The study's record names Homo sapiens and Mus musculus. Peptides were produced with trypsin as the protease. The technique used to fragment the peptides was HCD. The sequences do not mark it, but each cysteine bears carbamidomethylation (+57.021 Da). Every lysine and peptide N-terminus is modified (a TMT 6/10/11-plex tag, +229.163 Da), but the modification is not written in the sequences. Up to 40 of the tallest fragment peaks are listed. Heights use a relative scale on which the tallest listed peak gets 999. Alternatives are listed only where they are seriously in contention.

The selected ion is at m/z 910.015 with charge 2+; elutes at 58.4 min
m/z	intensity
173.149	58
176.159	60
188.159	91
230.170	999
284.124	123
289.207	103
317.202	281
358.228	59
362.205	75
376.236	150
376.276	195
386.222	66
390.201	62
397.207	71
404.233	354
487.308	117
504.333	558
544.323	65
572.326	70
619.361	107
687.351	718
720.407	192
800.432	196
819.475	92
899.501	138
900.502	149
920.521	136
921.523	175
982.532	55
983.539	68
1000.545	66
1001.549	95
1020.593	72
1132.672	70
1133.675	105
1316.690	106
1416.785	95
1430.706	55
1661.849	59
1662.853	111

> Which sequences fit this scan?
1) SSPADLVTVTDQK	0.99

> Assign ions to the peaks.
376.276 = y1 +K, 504.333 = y2 +Q, 619.361 = y3 +D, 720.407 = y4 +T, 819.475 = y5 +V, 920.521 = y6 +T, 1132.672 = y8 +LV, 317.202 = b1 +S, 404.233 = b2 +S, 572.326 = b4 +PA, 687.351 = b5 +D, 800.432 = b6 +L, 899.501 = b7 +V, 1000.545 = b8 +T, 487.308 = y2-NH3, 386.222 = b2-H2O, 982.532 = b8-H2O, 289.207 = a1, 376.236 = a2, 284.124 = int. PAD, 397.207 = int. PADL, 230.170 = intact tag, 900.502 = b7 isotope, 983.539 = b8-H2O isotope